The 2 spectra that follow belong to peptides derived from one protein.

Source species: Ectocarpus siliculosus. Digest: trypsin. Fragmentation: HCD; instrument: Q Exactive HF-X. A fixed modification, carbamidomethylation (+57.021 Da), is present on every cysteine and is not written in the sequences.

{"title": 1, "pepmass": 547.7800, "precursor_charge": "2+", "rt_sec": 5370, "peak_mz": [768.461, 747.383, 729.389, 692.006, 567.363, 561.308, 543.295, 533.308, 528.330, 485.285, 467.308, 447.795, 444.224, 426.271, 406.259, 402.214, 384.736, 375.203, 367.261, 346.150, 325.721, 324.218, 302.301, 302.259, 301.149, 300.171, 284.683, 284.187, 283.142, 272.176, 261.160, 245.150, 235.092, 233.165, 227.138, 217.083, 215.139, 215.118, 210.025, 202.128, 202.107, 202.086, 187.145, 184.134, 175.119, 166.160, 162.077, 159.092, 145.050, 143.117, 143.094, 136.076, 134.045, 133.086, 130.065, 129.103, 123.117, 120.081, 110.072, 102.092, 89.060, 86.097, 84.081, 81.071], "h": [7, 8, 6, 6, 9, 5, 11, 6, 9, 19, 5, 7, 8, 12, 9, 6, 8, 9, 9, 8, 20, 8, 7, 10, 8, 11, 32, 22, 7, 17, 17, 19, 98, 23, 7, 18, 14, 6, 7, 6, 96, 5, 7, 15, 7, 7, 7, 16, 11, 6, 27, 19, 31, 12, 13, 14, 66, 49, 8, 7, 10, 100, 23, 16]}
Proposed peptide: FLNSVWITD
ID confidence: secure, 99%
Fragment ions:
86.10	imm L/I
120.08	imm F
134.05	y1
159.09	imm W
217.08	y2-H2O
233.17	a2
235.09	y2
261.16	b2
283.14	NSV-H2O internal
301.15	NSV internal
375.20	b3
444.22	b4-H2O
533.31	a5
543.30	b5-H2O
561.31	b5
747.38	b6

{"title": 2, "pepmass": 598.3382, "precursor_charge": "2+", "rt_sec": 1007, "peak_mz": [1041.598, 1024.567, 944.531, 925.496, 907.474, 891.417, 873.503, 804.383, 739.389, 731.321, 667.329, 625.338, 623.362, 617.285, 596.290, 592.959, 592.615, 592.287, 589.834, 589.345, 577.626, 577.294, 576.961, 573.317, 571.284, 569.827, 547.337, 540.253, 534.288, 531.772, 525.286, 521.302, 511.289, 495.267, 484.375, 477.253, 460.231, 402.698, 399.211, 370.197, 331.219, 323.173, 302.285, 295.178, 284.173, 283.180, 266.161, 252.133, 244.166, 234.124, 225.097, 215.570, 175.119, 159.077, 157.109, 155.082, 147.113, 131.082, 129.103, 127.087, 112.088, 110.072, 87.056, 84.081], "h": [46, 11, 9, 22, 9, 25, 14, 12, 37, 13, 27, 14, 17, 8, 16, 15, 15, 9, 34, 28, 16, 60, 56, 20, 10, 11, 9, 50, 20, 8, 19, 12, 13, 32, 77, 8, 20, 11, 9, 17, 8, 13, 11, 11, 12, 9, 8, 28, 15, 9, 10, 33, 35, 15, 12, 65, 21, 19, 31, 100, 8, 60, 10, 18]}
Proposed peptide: GPPAHLKPNHK
ID confidence: secure, 99%
Fragment ions:
84.08	imm K-NH3
87.06	imm N
110.07	imm H
127.09	a2
129.10	y1-H2O
147.11	y1
155.08	b2
234.12	b3-H2O
252.13	b3
266.16	y2-H2O
284.17	y2
295.18	a4
323.17	b4
460.23	b5
495.27	y4
521.30	y9 2+
525.29	b10 2+
547.34	PAHLK internal
569.83	y10 2+
573.32	b6
589.83	precursor-NH3 2+
623.36	y5
873.50	y7
944.53	y8
1024.57	y9-NH3
1041.60	y9

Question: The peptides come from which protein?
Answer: Similar to Solute carrier family 25 (Mitochondrial carrier citrate transporter), member 1 (Esi_0166_0030, D7FMB0).

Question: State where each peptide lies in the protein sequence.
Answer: GPPAHLKPNHK (2-12), FLNSVWITD (284-292).

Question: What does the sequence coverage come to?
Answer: The coverage comes to 20 of 292 residues, or 7%.